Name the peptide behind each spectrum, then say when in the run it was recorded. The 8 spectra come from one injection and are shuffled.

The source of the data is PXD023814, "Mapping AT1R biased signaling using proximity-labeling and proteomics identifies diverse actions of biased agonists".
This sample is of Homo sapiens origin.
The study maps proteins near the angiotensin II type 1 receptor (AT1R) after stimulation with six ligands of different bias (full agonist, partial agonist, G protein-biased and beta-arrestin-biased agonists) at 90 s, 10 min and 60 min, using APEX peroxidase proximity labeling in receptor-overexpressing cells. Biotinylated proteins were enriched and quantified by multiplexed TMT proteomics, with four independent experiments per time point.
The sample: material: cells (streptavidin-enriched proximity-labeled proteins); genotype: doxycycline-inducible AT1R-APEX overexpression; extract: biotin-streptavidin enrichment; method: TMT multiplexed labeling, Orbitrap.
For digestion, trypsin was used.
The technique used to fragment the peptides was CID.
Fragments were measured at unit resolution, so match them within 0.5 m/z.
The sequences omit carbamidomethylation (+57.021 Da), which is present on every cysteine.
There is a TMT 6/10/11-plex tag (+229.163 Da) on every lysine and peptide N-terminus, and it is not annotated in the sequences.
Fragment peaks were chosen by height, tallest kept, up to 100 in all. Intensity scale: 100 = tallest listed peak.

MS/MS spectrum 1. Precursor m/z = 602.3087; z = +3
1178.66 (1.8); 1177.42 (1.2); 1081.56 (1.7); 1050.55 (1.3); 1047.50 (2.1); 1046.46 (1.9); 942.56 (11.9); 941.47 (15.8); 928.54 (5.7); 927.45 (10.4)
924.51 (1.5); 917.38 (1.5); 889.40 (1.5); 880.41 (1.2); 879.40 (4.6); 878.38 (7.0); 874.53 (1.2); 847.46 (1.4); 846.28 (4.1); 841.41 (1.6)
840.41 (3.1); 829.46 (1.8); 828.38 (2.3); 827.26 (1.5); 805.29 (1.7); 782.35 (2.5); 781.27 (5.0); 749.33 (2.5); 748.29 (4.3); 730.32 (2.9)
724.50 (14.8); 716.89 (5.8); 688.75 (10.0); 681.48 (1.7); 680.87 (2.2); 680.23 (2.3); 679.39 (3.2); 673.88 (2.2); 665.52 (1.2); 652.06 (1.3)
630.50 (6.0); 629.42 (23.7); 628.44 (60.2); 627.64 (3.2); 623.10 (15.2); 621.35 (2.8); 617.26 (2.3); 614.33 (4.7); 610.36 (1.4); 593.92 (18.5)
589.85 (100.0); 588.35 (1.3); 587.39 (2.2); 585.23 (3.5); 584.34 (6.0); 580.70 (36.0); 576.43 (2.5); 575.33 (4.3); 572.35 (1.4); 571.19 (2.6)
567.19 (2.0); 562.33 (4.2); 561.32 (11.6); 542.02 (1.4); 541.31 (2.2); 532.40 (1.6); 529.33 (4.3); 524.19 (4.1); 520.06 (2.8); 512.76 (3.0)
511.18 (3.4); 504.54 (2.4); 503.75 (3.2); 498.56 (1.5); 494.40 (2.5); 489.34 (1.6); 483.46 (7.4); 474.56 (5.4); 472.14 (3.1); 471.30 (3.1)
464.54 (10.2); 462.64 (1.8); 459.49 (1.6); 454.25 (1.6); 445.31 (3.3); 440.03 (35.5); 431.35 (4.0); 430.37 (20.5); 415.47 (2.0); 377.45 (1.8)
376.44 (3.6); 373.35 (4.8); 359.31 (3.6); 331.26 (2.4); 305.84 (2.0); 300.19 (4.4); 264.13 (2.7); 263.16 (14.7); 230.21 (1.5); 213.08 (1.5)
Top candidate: TPTVPDSPGYMGPTR
Assignment confidence: firm
Peak labels: 628.44 = b4 | 580.70 = y11-H2O++ or y11-NH3++ | 440.03 = y8++ | 629.42 = b4 isotope | 430.37 = y4 | 623.10 = b10++ | 724.50 = y6 | 561.32 = y5 | 927.45 = b7 | 464.54 = b7++ | 688.75 = b11++ | 483.46 = y9++ | 878.38 = y8 | 928.54 = b7 isotope | 781.27 = y7 | 373.35 = y3 | 879.40 = y8 isotope | 529.33 = b3 | 562.33 = y5 isotope | 431.35 = y4 isotope | 840.41 = b6 | 782.35 = y7 isotope | 331.26 = b1 | 841.41 = b6 isotope
Elution time: 21.3 minutes

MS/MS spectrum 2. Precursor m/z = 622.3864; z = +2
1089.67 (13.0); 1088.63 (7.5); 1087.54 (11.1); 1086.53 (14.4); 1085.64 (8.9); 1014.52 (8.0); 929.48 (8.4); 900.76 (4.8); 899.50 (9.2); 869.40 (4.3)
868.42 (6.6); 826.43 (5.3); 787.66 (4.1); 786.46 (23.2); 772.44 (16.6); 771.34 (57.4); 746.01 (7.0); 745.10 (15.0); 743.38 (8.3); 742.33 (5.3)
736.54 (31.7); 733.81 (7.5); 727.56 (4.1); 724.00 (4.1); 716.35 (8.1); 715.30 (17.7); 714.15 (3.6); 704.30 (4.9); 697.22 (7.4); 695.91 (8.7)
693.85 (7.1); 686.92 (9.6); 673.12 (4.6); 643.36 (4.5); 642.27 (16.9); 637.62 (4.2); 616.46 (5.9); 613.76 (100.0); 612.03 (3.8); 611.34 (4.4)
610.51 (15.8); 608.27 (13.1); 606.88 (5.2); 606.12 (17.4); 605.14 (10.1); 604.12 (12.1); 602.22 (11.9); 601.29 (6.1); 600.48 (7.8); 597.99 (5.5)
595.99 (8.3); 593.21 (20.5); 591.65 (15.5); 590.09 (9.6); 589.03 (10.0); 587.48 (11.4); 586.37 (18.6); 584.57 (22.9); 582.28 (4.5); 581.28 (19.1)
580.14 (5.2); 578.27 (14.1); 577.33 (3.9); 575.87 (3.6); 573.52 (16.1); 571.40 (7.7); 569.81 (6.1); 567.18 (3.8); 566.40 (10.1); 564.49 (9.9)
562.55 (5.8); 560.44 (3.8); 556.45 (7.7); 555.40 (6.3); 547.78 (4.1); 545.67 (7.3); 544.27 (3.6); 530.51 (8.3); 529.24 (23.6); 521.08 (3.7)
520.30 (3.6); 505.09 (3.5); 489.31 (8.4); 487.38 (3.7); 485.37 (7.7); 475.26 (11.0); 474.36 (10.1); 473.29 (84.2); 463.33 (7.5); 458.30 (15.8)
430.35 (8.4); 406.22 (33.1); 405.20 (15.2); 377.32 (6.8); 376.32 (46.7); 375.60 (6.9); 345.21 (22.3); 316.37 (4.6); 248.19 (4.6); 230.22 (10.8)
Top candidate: DIALEPK
Assignment confidence: firm
Peak labels: 613.76 = prec-H2O++ | 473.29 = y2 | 771.34 = b5 | 376.32 = y1 | 529.24 = b3 | 786.46 = y5 | 345.21 = b1 | 715.30 = y4 | 642.27 = b4 | 772.44 = b5 isotope | 458.30 = b2 | 602.22 = y3 | 474.36 = y2 isotope | 899.50 = y6 | 430.35 = a2 | 716.35 = y4 isotope | 377.32 = y1 isotope | 868.42 = b6 | 643.36 = b4 isotope | 869.40 = b6 isotope
Elution time: 23.6 minutes

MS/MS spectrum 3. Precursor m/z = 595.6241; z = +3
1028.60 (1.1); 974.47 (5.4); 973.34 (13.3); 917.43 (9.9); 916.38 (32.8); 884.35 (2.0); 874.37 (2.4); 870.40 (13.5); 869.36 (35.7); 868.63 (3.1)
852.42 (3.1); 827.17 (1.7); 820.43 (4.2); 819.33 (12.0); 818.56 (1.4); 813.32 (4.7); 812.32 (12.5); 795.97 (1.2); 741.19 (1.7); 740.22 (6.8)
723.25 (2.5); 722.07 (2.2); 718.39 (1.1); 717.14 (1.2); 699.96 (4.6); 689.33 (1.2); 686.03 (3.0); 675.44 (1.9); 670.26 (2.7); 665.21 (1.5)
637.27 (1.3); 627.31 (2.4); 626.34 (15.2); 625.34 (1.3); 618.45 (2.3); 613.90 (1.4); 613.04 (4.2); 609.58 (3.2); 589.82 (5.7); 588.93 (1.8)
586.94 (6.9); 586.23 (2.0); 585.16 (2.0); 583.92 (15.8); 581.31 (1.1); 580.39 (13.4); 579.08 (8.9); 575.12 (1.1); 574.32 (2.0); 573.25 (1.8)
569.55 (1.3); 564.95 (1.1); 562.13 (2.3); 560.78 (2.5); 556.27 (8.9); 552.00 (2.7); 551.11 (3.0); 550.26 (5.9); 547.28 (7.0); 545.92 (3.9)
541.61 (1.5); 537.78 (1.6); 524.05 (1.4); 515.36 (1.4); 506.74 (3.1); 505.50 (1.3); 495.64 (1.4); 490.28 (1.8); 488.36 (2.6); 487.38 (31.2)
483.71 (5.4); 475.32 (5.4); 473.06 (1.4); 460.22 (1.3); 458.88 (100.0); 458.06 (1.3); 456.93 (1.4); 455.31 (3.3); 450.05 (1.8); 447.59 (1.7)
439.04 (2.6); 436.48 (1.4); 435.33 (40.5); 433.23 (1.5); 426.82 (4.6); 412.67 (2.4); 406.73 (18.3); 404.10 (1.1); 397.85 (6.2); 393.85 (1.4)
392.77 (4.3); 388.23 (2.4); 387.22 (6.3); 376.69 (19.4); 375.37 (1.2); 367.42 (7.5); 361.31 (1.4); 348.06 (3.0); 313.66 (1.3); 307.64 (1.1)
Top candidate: GPAGNWGPPGDYPDR
Assignment confidence: firm
Peak labels: 458.88 = y8++ | 435.33 = b7++ | 869.36 = b7 | 916.38 = y8 | 487.38 = y9++ | 406.73 = b6++ | 626.34 = b5 | 870.40 = b7 isotope | 580.39 = y10++ | 973.34 = y9 | 812.32 = b6 | 819.33 = y7 | 917.43 = y8 isotope | 387.22 = y3 | 550.26 = y4 | 974.47 = y9 isotope | 483.71 = b8++ | 813.32 = b6 isotope | 820.43 = y7 isotope | 455.31 = b3 | 852.42 = b7-NH3 | 560.78 = b10++ | 627.31 = b5 isotope
Elution time: 20.5 minutes

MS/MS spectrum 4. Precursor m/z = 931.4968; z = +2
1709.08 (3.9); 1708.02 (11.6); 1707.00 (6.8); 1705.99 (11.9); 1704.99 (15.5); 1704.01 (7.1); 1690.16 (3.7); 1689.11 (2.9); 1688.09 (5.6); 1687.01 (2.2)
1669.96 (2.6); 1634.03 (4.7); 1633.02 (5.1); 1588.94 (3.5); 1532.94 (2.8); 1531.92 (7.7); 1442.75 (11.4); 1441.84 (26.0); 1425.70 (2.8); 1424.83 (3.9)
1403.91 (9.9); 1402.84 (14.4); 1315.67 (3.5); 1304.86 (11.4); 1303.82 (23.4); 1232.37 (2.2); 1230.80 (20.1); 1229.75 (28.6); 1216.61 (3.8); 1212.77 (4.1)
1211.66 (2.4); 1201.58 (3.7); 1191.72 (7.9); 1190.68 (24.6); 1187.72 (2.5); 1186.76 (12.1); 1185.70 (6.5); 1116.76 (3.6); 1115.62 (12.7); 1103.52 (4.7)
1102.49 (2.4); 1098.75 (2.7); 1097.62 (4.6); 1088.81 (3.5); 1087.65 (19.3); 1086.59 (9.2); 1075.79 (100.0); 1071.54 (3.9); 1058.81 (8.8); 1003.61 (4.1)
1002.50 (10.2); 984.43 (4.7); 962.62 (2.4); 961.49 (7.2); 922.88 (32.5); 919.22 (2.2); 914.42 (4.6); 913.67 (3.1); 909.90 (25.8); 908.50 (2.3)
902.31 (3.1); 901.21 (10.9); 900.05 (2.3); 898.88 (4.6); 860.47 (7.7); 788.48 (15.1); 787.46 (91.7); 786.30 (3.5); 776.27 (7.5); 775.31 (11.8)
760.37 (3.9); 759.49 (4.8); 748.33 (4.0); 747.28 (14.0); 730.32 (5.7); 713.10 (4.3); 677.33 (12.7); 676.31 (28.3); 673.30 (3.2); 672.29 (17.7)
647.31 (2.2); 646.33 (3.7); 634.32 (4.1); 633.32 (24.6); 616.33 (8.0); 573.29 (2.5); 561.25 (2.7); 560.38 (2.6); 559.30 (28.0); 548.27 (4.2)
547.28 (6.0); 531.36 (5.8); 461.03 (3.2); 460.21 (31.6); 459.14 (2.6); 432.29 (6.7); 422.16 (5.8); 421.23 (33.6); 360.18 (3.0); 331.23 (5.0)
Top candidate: TEVIDNTLNPDFVR
Assignment confidence: firm
Peak labels: 1075.79 = y9 | 787.46 = b5 | 421.23 = y3 | 922.88 = prec-H2O++ | 460.21 = b2 | 1229.75 = b9 | 559.30 = b3 | 1441.84 = b11 | 633.32 = y5 | 1190.68 = y10 | 1303.82 = y11 | 1230.80 = b9 isotope | 1087.65 = a8 | 672.29 = b4 | 788.48 = b5 isotope | 1402.84 = y12 | 747.28 = y6 | 1115.62 = b8 | 1442.75 = b11 isotope | 1304.86 = y11 isotope | 901.21 = b6 | 1002.50 = b7 | 1403.91 = y12 isotope | 616.33 = y5-NH3 | 1191.72 = y10 isotope | 860.47 = y7 | 1531.92 = y13 | 961.49 = y8 | 432.29 = a2 | 422.16 = y3 isotope | 531.36 = a3 | 730.32 = y6-NH3 | 331.23 = b1 | 759.49 = a5 | 984.43 = b7-H2O | 1097.62 = b8-H2O | 634.32 = y5 isotope | 1003.61 = b7 isotope | 1212.77 = b9-NH3 | 748.33 = y6 isotope | 1424.83 = b11-NH3 | 1116.76 = b8 isotope | 1588.94 = b12 | 461.03 = b2 isotope | 673.30 = b4 isotope | 902.31 = b6 isotope | 1425.70 = b11-NH3 isotope | 1532.94 = y13 isotope | 1669.96 = b13-H2O | 560.38 = b3 isotope | 962.62 = y8 isotope | 1211.66 = b9-H2O
Elution time: 42.6 minutes

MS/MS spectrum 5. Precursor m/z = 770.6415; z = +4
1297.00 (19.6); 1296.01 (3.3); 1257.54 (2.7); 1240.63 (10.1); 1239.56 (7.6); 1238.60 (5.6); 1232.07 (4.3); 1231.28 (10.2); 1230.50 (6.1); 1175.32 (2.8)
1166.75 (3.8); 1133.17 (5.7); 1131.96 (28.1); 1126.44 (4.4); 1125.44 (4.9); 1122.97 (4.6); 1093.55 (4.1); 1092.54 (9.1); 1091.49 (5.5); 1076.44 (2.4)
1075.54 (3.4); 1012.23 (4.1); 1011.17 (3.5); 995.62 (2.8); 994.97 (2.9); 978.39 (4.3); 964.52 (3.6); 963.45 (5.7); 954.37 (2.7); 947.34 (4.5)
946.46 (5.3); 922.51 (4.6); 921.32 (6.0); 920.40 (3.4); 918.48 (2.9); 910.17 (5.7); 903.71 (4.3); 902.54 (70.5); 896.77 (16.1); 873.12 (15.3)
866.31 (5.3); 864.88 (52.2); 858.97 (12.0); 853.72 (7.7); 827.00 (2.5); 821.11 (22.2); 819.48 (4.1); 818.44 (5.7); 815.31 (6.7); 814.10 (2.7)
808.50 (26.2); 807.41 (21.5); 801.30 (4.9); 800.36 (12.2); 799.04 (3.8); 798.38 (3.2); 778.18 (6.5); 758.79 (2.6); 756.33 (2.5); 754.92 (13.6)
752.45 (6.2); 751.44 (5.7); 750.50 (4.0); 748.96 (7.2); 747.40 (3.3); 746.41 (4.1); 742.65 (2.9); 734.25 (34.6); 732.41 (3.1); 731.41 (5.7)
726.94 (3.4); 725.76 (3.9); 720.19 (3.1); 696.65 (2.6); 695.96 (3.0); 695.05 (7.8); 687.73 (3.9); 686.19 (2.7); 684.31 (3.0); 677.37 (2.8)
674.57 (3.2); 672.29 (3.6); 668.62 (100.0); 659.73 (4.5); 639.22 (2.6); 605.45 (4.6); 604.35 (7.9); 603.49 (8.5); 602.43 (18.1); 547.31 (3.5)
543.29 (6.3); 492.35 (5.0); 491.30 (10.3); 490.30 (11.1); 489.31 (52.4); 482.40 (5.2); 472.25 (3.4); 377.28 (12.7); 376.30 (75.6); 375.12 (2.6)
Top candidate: ELAEQYENEMFDYEQLSELLK
Assignment confidence: good
Peak labels: 376.30 = y1 | 489.31 = y2 | 864.88 = b12++ | 734.25 = y10++ or b10++ | 807.41 = y11++ or b11++ | 602.43 = y3 | 873.12 = y12++ | 377.28 = y1 isotope | 800.36 = b5 | 490.30 = y2 isotope | 1092.54 = b7 | 603.49 = y3 isotope | 543.29 = b3 | 731.41 = y4 | 818.44 = y5 | 963.45 = b6 | 801.30 = b5 isotope | 1093.55 = b7 isotope | 964.52 = b6 isotope | 672.29 = b4 | 472.25 = b2 | 732.41 = y4 isotope
Elution time: 83.3 minutes

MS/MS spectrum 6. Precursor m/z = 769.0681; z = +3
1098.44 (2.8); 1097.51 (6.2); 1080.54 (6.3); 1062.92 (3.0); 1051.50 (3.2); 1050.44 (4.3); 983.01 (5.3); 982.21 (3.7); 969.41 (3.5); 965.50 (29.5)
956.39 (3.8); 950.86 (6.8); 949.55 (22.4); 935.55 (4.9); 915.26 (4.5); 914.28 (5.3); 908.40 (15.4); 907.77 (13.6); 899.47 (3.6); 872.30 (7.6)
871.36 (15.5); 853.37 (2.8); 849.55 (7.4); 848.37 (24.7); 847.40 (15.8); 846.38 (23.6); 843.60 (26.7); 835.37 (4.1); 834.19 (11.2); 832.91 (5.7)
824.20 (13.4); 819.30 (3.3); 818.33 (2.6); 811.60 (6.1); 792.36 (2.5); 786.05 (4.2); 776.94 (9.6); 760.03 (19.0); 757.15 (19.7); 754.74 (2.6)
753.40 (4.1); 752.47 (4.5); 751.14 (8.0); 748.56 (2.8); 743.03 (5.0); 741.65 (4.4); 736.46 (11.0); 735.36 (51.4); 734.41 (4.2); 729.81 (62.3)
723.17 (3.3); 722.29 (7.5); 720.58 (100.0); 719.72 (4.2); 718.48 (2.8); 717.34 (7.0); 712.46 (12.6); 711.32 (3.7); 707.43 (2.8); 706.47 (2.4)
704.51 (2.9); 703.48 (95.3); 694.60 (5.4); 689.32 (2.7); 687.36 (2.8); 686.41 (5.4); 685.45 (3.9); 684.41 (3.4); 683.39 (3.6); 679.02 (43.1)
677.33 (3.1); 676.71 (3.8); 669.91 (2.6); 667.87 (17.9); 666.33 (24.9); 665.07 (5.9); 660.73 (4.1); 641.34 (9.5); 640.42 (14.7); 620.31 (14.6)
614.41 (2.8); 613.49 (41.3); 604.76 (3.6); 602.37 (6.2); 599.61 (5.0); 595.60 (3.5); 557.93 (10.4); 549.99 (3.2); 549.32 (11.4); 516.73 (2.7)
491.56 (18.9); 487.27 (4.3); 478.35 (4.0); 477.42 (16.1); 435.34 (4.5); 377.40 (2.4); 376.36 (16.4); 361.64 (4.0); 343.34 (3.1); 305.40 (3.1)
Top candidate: QHNIFLDQMTIDEDK
Assignment confidence: firm
Peak labels: 720.58 = b10-H2O++ | 729.81 = b10++ | 735.36 = y4 | 679.02 = b9++ | 613.49 = b8++ | 843.60 = b12++ | 848.37 = y5 | 949.55 = y6 | 491.56 = y2 or b6++ | 376.36 = y1 | 477.42 = b2-H2O | 908.40 = b13++ | 620.31 = y3 | 549.32 = b7++ | 736.46 = y4 isotope | 776.94 = b11-H2O++ | 849.55 = y5 isotope | 1097.51 = b7 | 1098.44 = b7 isotope | 377.40 = y1 isotope
Elution time: 41.0 minutes

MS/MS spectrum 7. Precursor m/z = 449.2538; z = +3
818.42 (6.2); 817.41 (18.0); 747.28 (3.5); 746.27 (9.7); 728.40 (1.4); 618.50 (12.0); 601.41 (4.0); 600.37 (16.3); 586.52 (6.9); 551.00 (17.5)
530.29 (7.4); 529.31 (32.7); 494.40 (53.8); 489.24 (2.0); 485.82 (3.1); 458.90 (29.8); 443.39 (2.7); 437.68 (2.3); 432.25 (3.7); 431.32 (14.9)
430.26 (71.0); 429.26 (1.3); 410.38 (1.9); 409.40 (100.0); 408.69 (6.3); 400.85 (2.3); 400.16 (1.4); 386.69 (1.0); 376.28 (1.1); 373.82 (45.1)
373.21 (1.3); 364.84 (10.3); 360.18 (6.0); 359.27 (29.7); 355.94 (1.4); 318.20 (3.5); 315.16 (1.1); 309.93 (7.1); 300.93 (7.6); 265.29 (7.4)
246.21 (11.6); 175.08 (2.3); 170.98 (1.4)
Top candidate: AMGEQAVALAR
Assignment confidence: firm
Peak labels: 409.40 = b6++ | 430.26 = y4 | 494.40 = b8++ | 373.82 = b5++ | 529.31 = y5 | 458.90 = b7++ | 359.27 = y3 | 817.41 = b6 | 551.00 = b9++ | 600.37 = y6 | 431.32 = y4 isotope | 246.21 = y2 | 364.84 = y7++ or b5-H2O++ | 746.27 = b5 | 300.93 = y6++ | 265.29 = y5++ | 530.29 = y5 isotope | 586.52 = b10++ | 818.42 = b6 isotope | 360.18 = y3 isotope | 601.41 = y6 isotope | 432.25 = b2 | 747.28 = b5 isotope | 443.39 = prec-H2O+++ | 175.08 = y1 | 489.24 = b3 | 728.40 = y7
Elution time: 16.9 minutes

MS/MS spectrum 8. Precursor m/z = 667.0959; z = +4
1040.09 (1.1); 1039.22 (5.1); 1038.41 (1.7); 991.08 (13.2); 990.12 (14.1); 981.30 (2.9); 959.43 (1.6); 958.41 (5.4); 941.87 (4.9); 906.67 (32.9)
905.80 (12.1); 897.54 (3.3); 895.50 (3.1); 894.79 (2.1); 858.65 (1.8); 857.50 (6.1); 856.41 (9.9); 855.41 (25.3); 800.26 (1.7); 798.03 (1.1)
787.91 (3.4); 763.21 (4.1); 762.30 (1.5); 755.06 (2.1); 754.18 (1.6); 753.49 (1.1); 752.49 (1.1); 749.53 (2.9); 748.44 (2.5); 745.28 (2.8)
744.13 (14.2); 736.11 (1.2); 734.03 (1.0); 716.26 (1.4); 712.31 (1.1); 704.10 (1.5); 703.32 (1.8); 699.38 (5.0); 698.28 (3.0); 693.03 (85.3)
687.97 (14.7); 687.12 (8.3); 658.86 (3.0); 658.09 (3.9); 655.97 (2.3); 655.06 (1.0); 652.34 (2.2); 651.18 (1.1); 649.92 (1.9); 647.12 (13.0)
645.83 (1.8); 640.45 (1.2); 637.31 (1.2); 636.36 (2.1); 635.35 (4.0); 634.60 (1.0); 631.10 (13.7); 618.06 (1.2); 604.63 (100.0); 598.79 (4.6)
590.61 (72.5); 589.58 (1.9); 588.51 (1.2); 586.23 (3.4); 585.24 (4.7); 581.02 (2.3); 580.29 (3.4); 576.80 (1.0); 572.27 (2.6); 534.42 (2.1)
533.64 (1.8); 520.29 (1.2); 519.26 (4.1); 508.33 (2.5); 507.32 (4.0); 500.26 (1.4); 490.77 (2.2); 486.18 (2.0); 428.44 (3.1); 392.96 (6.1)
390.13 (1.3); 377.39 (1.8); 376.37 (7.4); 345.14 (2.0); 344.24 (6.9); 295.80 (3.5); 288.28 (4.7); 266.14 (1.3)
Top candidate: CEAPPAPNLLLTCDRPDLDLR
Assignment confidence: firm
Peak labels: 604.63 = y15+++ | 693.03 = y18+++ | 590.61 = b9++ or b3 | 855.41 = b6 | 744.13 = y12++ | 990.12 = y17++ | 631.10 = y10++ or y5 | 647.12 = b10++ | 905.80 = y15++ | 856.41 = b6 isotope | 288.28 = y2 | 519.26 = b2 | 520.29 = b2 isotope
Elution time: 56.8 minutes